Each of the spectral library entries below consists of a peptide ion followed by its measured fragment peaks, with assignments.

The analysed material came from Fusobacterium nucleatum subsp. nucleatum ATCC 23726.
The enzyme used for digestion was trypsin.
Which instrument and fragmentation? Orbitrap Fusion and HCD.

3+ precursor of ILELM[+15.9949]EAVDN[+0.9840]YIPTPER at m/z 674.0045
599.315: 100% = y(5)
401.215: 18% = y(3)
712.399: 13% = y(6)
300.161: 12% = y(5)^2
581.306: 10% = y(5)-H2O
384.189: 9% = y(3)-NH3
816.416: 8% = b(7)
175.119: 8% = y(1)
251.103: 7%
348.122: 7% = int. M[+15.9949]EA
173.446: 7%
502.261: 6% = y(4)
745.384: 6% = b(6)
582.298: 5%
555.288: 5%
503.258: 5% = int. LELM[+15.9949]
199.108: 5% = int. PT
171.113: 5% = int. AV
356.219: 5% = b(3)
703.334: 5%
802.402: 5%
390.172: 4% = int. ELM[+15.9949]
199.181: 4% = a(2)
1105.513: 4% = y(9)
366.132: 4%
875.463: 4% = y(7)
227.176: 4% = b(2)
461.206: 4% = int. LM[+15.9949]EA
915.489: 4% = b(8)
990.488: 4% = y(8)
372.161: 4% = int. ELM[+15.9949]-H2O
590.253: 4%
277.085: 3% = int. M[+15.9949]E
572.241: 3%
1030.508: 3% = b(9)
616.337: 3% = b(5)
512.253: 3%
974.475: 3%
632.301: 2%
501.207: 2%
Confidence: confident, 99%